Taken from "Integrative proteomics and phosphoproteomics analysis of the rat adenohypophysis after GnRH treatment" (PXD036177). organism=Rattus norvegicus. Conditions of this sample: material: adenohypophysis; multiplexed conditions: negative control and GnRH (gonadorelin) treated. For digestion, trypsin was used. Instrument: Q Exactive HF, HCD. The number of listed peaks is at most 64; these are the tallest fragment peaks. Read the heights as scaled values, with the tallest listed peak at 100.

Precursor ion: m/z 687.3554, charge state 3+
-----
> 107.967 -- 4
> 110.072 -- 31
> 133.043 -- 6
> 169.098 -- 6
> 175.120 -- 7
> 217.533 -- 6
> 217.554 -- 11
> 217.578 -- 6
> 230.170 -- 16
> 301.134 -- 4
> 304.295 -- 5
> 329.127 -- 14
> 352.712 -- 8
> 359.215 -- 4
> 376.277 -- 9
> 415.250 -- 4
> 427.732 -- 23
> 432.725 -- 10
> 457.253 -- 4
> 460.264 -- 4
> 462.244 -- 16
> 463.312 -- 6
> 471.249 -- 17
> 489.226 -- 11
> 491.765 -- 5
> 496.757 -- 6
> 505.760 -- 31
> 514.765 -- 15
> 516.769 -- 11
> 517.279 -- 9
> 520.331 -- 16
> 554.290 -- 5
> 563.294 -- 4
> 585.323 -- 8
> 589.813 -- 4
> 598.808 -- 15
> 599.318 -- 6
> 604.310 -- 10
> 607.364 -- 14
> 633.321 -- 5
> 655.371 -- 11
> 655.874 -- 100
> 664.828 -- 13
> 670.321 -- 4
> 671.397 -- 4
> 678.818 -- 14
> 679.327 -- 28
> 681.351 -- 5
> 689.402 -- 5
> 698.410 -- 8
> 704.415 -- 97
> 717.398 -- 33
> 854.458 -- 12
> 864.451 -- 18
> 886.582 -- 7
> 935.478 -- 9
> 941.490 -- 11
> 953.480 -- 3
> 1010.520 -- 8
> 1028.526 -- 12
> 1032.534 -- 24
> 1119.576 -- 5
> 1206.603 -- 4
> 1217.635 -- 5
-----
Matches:
#1 [TMT6plex]-TEGSLHSSPAC[Carbamidomethyl]PSGSK[TMT6plex] - 0.99
Elemental formula: C80[13C]8H144N22[15N]2O30S
Calculated monoisotopic mass: 2059.0410 Da
Cleavages seen: 14 of 15
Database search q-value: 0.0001
Precursor neutral mass: 2059.044 Da
Fragment matches: {"y(5)": 704.415, "b(5)": 717.398, "b(8)-H2O(2+)": 505.760, "immonium H": 110.072, "y(8)": 1032.534, "b(6)(2+)": 427.732, "y(6)": 864.451, "b(7)(2+)": 471.249, "whole tag": 230.170, "y(3)": 520.331, "b(7)-H2O(2+)": 462.244, "b(10)(2+)": 598.808, "b(8)(2+)": 514.765, "y(4)": 607.364, "b(11)(2+)": 678.818, "internal PAC[Carbamidomethyl]": 329.127, "b(6)": 854.458, "b(8)": 1028.526, "b(7)": 941.490, "y(8)(2+)": 516.769, "y(6)(2+)": 432.725, "b(4)": 604.310, "y(1)": 376.277, "y(7)": 935.478, "b(3)": 517.279, "y(5)(2+)": 352.712, "b(8)-H2O": 1010.520, "immonium C(cam)": 133.043, "internal PA": 169.098, "y(2)": 463.312, "y(9)": 1119.576, "a(5)": 689.402, "b(9)-H2O(2+)": 554.290, "precursor-H2O(3+)": 681.351, "y(10)": 1206.603, "b(2)": 460.264, "b(10)-H2O(2+)": 589.813, "b(9)(2+)": 563.294}